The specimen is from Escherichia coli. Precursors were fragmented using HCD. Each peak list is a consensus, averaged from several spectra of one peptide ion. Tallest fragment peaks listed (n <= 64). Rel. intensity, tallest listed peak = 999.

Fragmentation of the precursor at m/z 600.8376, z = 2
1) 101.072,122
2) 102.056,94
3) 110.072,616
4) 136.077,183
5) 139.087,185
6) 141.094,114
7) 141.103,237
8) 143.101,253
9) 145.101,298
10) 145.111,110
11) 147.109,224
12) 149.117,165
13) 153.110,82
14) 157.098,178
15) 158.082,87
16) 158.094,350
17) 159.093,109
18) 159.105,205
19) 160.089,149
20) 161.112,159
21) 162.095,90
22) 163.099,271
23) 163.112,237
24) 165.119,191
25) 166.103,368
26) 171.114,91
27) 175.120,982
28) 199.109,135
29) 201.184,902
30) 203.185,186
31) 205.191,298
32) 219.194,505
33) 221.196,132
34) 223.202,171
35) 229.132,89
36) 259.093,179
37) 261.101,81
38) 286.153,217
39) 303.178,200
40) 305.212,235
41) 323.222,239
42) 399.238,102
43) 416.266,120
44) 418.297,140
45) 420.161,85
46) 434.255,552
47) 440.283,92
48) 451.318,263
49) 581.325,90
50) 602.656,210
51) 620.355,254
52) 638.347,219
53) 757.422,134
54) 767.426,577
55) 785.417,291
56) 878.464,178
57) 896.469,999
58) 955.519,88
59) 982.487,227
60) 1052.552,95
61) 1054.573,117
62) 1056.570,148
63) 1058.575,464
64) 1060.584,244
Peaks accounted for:
175.12	y1
767.43	y7
434.26	b1
158.09	y1-NH3
785.42	b4
620.36	y6
305.21	intact tag
638.35	b3
286.15	y3-NH3
303.18	y3
757.42	a4
416.27	y4
399.24	y4-NH3
102.06	immonium E
581.33	b2
229.13	y2-NH3
955.52	b6
Suggested sequence: [+304.2054]-EFGFIGAR (prob. 99%)
Modified residues: an iTRAQ 8-plex tag on the N-terminus | Elemental formula: C49[13C]7H85N14[15N]O14 | Calculated mass: 1199.6606 Da | Cleavages seen: 7 of 7 | Protein match: L-arabinose isomerase (araA, P08202) | Location: 132-139 | Species: Escherichia coli | Order not fixed by the main ion series: none